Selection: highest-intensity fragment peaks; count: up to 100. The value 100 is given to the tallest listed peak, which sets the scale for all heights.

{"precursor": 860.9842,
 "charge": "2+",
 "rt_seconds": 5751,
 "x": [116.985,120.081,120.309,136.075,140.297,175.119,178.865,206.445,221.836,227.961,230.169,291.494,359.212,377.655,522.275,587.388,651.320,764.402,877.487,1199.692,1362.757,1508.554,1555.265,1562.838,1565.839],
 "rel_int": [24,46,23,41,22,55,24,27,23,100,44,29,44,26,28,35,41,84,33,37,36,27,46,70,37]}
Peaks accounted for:
175.119 y1 +R
587.388 y5
1199.692 y10
1362.757 y11 +Y
359.212 b1 +[TMT6plex]-E
522.275 b2 +Y
651.320 b3 +E
764.402 b4 +L
877.487 b5 +L
136.075 immonium Y
230.169 tag ion
Proposed sequence: [TMT6plex]-EYELLQELSVLR
Reliability: 99%
Alternative assignments: -
Molecular formula: C75[13C]4H130N17[15N]O24
Theoretical neutral mass: 1719.9610 Da
Precursor error: -4.1 ppm
Cleavages seen: 7 of 11
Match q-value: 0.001
Taxon: Drosophila melanogaster
Order not fixed by the main ion series: Q6-E7, L8-L11

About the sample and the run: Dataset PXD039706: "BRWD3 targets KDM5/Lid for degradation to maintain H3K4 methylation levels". The material is from Drosophila melanogaster. Experimental condition: material: embryos; time: 18-24 h after egg laying; extract: anti-HA immunoprecipitation; mixed conditions: BRWD3-HA IP and Oregon-R control IP, 3 replicates each. The proteins underwent trypsin digestion. The spectra come from Orbitrap Fusion, and fragmentation was by HCD.